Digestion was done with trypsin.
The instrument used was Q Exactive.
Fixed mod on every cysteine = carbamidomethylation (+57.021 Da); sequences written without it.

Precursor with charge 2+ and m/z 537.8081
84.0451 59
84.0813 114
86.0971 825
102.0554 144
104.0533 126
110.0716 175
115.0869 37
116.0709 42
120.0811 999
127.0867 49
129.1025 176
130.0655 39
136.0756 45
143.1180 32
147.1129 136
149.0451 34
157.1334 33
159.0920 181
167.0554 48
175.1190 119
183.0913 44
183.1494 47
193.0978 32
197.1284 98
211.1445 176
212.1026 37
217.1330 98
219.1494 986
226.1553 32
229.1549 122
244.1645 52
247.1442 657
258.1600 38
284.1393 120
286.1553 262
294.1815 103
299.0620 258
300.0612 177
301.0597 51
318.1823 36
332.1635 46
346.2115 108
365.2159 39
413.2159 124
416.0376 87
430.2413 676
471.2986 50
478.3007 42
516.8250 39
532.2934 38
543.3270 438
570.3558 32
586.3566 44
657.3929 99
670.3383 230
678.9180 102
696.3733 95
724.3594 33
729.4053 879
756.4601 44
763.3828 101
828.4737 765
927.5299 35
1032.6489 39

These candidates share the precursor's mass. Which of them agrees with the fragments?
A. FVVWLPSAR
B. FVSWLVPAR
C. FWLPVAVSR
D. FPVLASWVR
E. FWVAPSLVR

Answer: A, FVVWLPSAR.

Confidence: 0.99
What each peak is: [(86.0971, "imm L/I"), (120.0811, "imm F"), (159.0920, "imm W"), (175.1190, "y1"), (183.1494, "int. LP-CO"), (211.1445, "int. LP"), (219.1494, "a2"), (247.1442, "b2"), (258.1600, "int. VW-CO"), (286.1553, "int. VW"), (346.2115, "b3"), (413.2159, "y4-NH3"), (430.2413, "y4"), (532.2934, "b4"), (543.3270, "y5"), (729.4053, "y6"), (828.4737, "y7")]
Further peaks fit a co-eluting peptide: KPLDSEPFSMLAFK (3+, m/z 537.28): y1 147.1129, b2 226.1553, y2 294.1815, y3 365.2159, y4 478.3007, b6 670.3383, y6 696.3733